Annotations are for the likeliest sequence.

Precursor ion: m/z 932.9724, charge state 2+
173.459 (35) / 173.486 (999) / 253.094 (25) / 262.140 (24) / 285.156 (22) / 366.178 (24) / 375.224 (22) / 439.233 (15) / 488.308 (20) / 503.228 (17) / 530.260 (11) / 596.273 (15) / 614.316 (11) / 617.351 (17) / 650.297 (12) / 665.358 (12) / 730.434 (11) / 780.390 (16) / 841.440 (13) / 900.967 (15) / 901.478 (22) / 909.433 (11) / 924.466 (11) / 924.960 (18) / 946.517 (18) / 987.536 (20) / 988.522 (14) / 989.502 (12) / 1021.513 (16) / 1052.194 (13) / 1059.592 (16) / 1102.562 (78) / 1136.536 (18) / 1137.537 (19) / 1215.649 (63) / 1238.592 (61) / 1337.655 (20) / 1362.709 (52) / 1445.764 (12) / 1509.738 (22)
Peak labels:
* 262.140 = y2+
* 285.156 = b3+
* 375.224 = y3+
* 439.233 = b5-CH4SO+
* 488.308 = y4+
* 503.228 = b5+
* 617.351 = y5+
* 650.297 = b6+
* 730.434 = y6+
* 900.967 = precursor-CH4SO++
* 924.466 = precursor-NH3++
* 924.960 = precursor-NH3++ M+1
* 987.536 = y8+
* 1102.562 = y9+
* 1215.649 = y10+
* 1362.709 = y11+
* 1509.738 = y12+
ID: LGNAM[+15.9949]FIDEQLELLDK
Estimated probability: 0.99
PTMs: oxidation on M5
Chemical formula: C82H133N19O28S
Monoisotopic mass: 1863.9288 Da
Measured neutral mass: 1863.930 Da
Order taken from the database: L1-N3, E9-Q10, D15-K16

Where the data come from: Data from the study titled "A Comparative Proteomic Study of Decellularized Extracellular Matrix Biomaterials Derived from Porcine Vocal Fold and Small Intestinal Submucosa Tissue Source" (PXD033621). The sample analysed here came from Sus scrofa. Sample details: material: vocal fold; treatment: native (not decellularized). The digest was prepared with trypsin. Which instrument? Orbitrap Fusion.